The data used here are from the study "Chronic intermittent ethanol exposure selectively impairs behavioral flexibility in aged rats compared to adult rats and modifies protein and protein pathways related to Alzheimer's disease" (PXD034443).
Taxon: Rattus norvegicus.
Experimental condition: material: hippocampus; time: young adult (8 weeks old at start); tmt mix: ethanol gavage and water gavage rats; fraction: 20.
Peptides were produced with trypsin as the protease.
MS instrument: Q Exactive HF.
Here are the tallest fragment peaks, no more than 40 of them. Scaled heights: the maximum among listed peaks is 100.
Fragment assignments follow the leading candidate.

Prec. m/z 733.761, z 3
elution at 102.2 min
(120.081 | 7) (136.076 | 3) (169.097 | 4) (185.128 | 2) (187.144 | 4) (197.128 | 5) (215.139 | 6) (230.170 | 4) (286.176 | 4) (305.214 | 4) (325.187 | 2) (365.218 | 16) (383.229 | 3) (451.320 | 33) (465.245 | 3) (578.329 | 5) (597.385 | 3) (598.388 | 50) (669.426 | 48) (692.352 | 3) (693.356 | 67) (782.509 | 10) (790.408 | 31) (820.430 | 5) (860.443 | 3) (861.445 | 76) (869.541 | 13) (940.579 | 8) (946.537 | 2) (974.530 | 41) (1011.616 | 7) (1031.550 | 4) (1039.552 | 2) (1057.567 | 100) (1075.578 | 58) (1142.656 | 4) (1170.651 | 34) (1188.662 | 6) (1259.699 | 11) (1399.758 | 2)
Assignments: imm. F (120.081), internal PA (169.097), internal AL (185.128), internal LT-CO (187.144), internal LT-H2O (197.128), internal LT (215.139), internal ALT (286.176), whole tag (305.214), internal PALT (383.229), y1 (451.320), b1 (465.245), b2 (578.329), y2 (598.388), y3 (669.426), b3 (693.356), y4 (782.509), b4 (790.408), b5 (861.445), y5 (869.541), y6 (940.579), a6 (946.537), b6 (974.530), y7 (1011.616), b7-H2O (1057.567), b7 (1075.578), b8-H2O (1170.651), b8 (1188.662), b9 (1259.699), b11-H2O (1399.758)
Candidate sequences:
1. (+304.21)-C(+57.02)LDPALTIAASLAFK(+304.21) [near certain, 99%]
Molecular formula: C88[13C]14H169N19[15N]4O27S | Calculated monoisotopic mass: 2198.2630 Da | Intensity explained: 93% | Bonds covered: 14 of 14 | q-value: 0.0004 | Protein match: RNA helicase (Dhx57, A0A0G2JZH9) | Protein positions: 1180-1194 | Organism: Rattus norvegicus | Observed mass: 2198.261 Da | Stretches of unproven order: none